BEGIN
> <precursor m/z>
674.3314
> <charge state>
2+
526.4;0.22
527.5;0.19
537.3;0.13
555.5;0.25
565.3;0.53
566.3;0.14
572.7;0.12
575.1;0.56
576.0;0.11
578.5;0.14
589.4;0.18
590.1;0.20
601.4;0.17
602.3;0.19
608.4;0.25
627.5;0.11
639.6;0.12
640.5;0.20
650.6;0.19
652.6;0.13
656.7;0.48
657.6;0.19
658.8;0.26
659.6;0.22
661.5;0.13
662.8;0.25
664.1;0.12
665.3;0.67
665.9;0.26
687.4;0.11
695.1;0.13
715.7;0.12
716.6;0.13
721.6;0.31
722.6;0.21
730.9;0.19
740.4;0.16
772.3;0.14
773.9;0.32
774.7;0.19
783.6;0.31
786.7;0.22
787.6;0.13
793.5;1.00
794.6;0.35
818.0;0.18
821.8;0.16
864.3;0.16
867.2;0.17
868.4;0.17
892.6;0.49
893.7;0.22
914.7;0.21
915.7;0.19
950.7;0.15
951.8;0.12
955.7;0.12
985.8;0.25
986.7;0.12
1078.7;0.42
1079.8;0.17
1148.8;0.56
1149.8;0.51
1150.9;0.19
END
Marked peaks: {"565.3": "y4", "793.5": "y6", "892.6": "y7", "1078.7": "y9", "589.4": "y10++", "555.5": "b6", "783.6": "b8", "665.3": "prec-H2O++", "566.3": "y4 iso1", "794.6": "y6 iso1", "893.7": "y7 iso1", "1079.8": "y9 iso1"}
Ranking:
  LGVGEVIDGW[Dioxidation]DR (outside chance, 35%)
Measured neutral mass: 1346.648 Da

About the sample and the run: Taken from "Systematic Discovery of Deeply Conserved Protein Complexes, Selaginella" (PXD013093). Sample species: Selaginella moellendorffii. Conditions of this sample: run type: fraction series; material: green tissue; extract: native protein extract, size exclusion chromatography; fraction: SEC fraction 06. Protease for the digest: trypsin. The experiment used Orbitrap Fusion Lumos as its mass spectrometer. The fragment scans are low resolution (about ±0.5 m/z).